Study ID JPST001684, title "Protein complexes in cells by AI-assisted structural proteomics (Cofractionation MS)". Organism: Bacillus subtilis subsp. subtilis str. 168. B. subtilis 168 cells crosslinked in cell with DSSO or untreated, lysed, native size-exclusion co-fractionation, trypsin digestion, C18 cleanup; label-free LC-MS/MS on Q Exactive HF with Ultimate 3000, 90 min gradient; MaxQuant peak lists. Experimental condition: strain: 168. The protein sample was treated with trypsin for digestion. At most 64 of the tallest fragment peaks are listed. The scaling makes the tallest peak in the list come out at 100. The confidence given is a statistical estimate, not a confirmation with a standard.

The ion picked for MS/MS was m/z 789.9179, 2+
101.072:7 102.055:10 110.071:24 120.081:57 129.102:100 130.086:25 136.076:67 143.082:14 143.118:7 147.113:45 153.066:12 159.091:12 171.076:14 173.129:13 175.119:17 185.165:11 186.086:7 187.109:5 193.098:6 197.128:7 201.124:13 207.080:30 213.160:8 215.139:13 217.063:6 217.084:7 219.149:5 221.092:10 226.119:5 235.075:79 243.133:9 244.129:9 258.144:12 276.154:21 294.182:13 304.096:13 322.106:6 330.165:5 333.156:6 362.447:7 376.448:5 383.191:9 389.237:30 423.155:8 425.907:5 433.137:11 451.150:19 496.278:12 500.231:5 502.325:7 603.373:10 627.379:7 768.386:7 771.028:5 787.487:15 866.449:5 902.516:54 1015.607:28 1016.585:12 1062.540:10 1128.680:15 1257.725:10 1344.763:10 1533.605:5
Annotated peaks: 102.06 (Imm-E), 129.10 (y1-H2O+), 130.09 (y1-NH3+), 147.11 (y1+), 171.08 (b2-CH4SO+), 197.13 (LT-H2O internal), 207.08 (a2+), 215.14 (LT internal), 217.06 (b2-H2O+), 217.08 (SE internal), 235.08 (b2+), 243.13 (EL internal), 258.14 (y2-H2O+), 276.15 (y2+), 304.10 (b3-H2O+), 322.11 (b3+), 330.17 (SEL internal), 389.24 (y3+), 423.16 (a4+), 433.14 (b4-H2O+), 451.15 (b4+), 500.23 (b5-CH4SO+), 502.33 (y4+), 603.37 (y5+), 787.49 (y7+), 902.52 (y8+), 1015.61 (y9+), 1128.68 (y10+), 1257.73 (y11+), 1344.76 (y12+)
Possible identities:
#1 M[Oxidation]SSELLDALTILEK (confidence 99%)
Mods: oxidation on M1
Mass error: -0.6 ppm
From protein: Transcription termination/antitermination protein NusA (nusA, P32727)
Protein positions: 1-14
Protein's organism: Bacillus subtilis
Observed mass: 1577.821 Da
Residues the ladder does not order: M1-S2, A8-L9